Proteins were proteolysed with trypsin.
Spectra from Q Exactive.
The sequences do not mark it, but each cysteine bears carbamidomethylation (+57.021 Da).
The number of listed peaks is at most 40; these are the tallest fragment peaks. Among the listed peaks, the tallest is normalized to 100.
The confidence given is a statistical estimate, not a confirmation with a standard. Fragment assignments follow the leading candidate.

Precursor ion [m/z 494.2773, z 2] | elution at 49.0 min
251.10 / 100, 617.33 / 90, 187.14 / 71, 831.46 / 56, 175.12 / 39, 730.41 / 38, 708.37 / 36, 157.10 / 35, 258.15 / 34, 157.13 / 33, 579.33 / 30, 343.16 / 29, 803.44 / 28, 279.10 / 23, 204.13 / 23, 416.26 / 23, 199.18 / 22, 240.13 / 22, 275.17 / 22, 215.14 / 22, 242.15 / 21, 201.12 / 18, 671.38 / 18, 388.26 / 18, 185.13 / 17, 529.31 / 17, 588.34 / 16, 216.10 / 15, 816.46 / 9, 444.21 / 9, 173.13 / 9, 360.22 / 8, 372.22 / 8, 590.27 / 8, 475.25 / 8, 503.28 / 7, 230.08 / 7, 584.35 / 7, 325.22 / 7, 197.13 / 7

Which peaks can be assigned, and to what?
mz,ion
275.17,y2
388.26,y3
503.28,y4
617.33,y5
730.41,y6
831.46,y7
157.10,b2
258.15,b3
240.13,b3-H2O
343.16,int. IND
444.21,int. TIND

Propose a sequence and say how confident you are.
- GVTINDLQK [0.99]

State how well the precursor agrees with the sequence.
The computed m/z is 494.2771; the error is therefore +0.4 ppm.